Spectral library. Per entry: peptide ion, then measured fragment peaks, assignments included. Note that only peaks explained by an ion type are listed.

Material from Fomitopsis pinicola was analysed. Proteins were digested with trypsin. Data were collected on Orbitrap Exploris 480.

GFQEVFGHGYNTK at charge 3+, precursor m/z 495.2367
```text
[120.081,100] = imm. F;
[129.102,32] = y1-H2O;
[130.086,12] = y1-NH3;
[136.076,10] = imm. Y;
[147.113,18] = y1;
[177.102,74] = a2;
[187.087,4] = b2-H2O;
[205.098,11] = b2;
[388.689,8] = y7++;
[511.758,6] = y9++;
[565.265,10] = y5-NH3;
[582.291,11] = y5;
[631.796,12] = y11-NH3++;
[719.340,5] = y6;
[776.375,22] = y7;
[923.429,9] = y8
```
ID confidence: 0.99

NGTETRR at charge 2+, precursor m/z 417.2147
```text
[131.081,7] = internal GT-CO;
[144.077,12] = a2;
[158.091,5] = y1-NH3;
[159.075,5] = internal GT;
[172.071,23] = b2;
[175.119,98] = y1;
[255.107,8] = b3-H2O;
[256.092,5] = b3-NH3;
[273.119,7] = b3;
[322.675,7] = y5-H2O++;
[323.167,4] = y5-NH3++;
[331.682,8] = y5++;
[351.680,5] = y6-NH3++;
[360.194,29] = y6++;
[408.210,29] = prec-H2O++;
[408.703,100] = prec-NH3++;
[415.240,30] = y3-NH3;
[432.265,10] = y3;
[544.283,34] = y4-NH3;
[561.310,9] = y4;
[631.312,6] = a6;
[645.329,17] = y5-NH3;
[659.318,17] = b6;
[662.367,5] = y5;
[702.354,20] = y6-NH3;
[719.375,9] = y6
```
ID confidence: 0.95

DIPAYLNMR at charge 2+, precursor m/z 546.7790
```text
[136.076,27] = imm. Y;
[141.103,58] = internal PA-CO;
[169.097,60] = internal PA;
[175.119,22] = y1;
[201.123,100] = a2;
[229.119,13] = b2;
[420.202,13] = y3;
[432.724,42] = y7++;
[533.282,22] = y4;
[696.348,95] = y5;
[767.384,92] = y6;
[864.440,78] = y7
```
ID confidence: 0.99

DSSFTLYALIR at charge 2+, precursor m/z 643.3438
```text
[120.081,84] = imm. F;
[175.121,23] = y1;
[272.087,46] = b3-H2O;
[472.326,34] = y4;
[635.390,83] = y5;
[748.469,48] = y6;
[849.526,100] = y7;
[996.587,31] = y8;
[1083.625,26] = y9
```
ID confidence: 0.99